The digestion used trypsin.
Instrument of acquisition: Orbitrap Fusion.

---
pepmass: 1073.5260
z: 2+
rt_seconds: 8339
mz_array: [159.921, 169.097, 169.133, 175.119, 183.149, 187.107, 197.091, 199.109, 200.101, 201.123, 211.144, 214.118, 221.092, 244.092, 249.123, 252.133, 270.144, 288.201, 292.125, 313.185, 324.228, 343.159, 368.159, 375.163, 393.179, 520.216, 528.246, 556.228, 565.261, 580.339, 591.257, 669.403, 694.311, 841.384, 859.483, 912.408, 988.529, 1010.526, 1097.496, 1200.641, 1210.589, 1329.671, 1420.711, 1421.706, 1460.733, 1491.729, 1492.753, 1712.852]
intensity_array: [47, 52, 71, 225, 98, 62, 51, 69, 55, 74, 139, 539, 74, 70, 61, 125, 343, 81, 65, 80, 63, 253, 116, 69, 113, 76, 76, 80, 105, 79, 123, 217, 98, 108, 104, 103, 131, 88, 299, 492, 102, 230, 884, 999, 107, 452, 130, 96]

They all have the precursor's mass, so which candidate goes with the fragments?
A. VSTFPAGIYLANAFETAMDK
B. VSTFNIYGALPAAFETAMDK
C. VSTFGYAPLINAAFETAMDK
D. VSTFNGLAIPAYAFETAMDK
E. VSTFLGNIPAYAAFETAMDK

The peptide is VSTFGYAPLINAAFETAMDK (C).

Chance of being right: 99%
Labelled peaks: 393.179 = y3 +MDK, 565.261 = y5 +TA, 694.311 = y6 +E, 841.384 = y7 +F, 912.408 = y8 +A, 1097.496 = y10 +NA, 1210.589 = y11 +I, 1420.711 = y13 +PL, 1491.729 = y14 +A, 187.107 = b2 +VS, 375.163 = y3-H2O, 169.097 = b2-H2O, 270.144 = b3-H2O, 324.228 = PLI internal, 368.159 = FGY internal, 580.339 = PLINAA internal, 1421.706 = y13 iso1